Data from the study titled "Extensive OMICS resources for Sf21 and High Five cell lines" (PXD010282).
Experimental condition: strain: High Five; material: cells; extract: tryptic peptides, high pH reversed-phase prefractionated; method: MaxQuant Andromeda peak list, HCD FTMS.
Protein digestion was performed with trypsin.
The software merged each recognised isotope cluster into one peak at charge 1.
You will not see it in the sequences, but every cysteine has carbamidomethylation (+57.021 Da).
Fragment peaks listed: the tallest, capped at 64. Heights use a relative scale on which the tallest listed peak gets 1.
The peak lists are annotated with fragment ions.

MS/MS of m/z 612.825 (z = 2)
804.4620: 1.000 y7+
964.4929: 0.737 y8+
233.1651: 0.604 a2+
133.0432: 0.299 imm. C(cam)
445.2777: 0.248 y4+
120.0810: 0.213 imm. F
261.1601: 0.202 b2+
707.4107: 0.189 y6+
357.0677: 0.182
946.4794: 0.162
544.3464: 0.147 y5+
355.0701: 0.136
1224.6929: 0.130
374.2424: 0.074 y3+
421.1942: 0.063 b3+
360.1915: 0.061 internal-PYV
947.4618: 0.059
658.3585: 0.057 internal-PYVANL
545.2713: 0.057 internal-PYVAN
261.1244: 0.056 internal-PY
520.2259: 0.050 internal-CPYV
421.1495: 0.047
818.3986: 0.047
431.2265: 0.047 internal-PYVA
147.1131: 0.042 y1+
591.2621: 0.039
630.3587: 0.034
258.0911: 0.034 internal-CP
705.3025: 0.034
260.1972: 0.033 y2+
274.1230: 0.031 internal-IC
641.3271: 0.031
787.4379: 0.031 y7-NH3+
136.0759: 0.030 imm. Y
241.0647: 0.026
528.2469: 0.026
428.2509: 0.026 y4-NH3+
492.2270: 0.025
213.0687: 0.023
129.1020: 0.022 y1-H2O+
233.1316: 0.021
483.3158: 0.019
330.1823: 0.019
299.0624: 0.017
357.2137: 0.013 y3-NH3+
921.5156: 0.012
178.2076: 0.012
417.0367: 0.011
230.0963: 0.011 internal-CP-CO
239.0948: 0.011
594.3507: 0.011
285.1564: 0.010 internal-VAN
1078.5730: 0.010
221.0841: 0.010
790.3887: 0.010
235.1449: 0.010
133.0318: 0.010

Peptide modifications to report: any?
The answer is no.

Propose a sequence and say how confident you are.
FICPYVANLK
ID confidence: 0.99